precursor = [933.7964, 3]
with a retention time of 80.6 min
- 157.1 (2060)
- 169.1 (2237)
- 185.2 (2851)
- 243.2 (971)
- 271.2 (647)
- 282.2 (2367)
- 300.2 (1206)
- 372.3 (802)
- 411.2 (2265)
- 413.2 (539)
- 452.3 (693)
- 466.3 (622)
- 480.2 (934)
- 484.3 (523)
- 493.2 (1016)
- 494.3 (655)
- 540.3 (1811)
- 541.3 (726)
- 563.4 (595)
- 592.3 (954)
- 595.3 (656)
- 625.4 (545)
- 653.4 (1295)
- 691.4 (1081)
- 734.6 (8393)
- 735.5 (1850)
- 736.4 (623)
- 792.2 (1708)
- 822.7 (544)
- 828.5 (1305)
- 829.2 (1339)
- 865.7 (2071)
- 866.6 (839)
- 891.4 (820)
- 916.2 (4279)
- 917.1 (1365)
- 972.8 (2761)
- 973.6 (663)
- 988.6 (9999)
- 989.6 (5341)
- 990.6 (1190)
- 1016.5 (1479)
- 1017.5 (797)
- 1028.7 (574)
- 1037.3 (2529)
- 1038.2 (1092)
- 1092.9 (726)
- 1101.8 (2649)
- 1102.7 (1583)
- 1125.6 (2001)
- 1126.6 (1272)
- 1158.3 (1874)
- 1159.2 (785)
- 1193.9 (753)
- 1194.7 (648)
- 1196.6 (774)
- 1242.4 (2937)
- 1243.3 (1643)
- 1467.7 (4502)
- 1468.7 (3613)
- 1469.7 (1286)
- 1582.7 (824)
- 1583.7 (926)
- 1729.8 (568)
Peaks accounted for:
493.2: y5
592.3: y6
691.4: y7
891.4: y9
988.6: y10
1125.6: y11
563.4: y11++
1196.6: y12
1467.7: y15
734.6: y15++
1582.7: y16
792.2: y16++
1729.8: y17
865.7: y17++
916.2: y18++
972.8: y19++
1037.3: y20++
1101.8: y21++
1158.3: y22++
1193.9: y23++
1242.4: y24++
185.2: b2
413.2: b4
484.3: b5
466.3: b5-H2O
157.1: a2 or y1-H2O
828.5: b16-H2O++ or y24+++
989.6: y10 isotope
1126.6: y11 isotope
1468.7: y15 isotope
1583.7: y16 isotope
Sequences that fit:
1. ALMPALEELTFDPSSAHPSLVVSSSGR at M+1 | 0.60
2. another sequence or form | 0.40
Precursor neutral mass: 2798.367 Da (M+1 peak)

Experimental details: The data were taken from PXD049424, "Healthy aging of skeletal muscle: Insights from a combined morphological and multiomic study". Sample organism: Homo sapiens. Recorded for this sample: material: skeletal muscle biopsy; clinical group: healthy (no neuromuscular disorder); extract: whole tissue protein lysate, tryptic digest. The proteins were cleaved with trypsin. Acquisition: HCD on Orbitrap Fusion Lumos. Fragments were measured at unit resolution, so match them within 0.5 m/z.